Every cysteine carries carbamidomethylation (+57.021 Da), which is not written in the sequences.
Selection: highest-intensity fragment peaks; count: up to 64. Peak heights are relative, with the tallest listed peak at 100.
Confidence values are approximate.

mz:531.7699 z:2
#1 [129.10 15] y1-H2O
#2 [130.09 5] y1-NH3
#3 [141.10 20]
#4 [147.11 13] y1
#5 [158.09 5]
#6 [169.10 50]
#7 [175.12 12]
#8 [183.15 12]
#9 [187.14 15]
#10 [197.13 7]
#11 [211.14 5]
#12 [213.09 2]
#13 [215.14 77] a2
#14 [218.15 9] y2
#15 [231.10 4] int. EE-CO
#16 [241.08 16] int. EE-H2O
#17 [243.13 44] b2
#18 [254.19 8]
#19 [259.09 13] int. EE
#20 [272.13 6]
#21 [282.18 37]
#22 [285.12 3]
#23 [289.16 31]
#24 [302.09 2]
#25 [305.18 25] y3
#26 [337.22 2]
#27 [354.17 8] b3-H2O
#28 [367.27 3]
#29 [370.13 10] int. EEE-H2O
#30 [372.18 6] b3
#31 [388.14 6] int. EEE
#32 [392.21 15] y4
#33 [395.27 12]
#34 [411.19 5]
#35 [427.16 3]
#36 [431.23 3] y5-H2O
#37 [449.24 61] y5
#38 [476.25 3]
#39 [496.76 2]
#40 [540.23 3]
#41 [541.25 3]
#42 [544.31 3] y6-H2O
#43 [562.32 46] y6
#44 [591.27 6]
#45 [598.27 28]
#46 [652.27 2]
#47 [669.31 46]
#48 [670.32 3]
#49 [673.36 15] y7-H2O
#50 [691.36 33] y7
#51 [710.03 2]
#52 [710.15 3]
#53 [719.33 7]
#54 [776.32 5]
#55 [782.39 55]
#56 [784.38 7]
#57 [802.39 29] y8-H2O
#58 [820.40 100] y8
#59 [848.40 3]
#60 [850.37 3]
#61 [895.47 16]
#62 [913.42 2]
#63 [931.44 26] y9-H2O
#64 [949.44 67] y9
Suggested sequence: IEEELGSSAK
Probability correct: 0.99
Chemical formula: C44H75N11O19; Error: +1.1 ppm; Explained intensity: 59%; Bond coverage: 9 of 9; From protein: Enolase (LOC552678, A0A7M7SRI2); Protein positions: 415-424; Protein's organism: Apis mellifera

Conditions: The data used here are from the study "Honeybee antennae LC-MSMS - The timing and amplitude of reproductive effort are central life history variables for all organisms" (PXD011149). The specimen is from Apis mellifera. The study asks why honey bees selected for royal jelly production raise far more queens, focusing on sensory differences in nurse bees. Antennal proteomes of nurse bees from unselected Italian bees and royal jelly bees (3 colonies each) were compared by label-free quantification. Peptides were generated by digestion with trypsin. Note that the instrument was Q Exactive.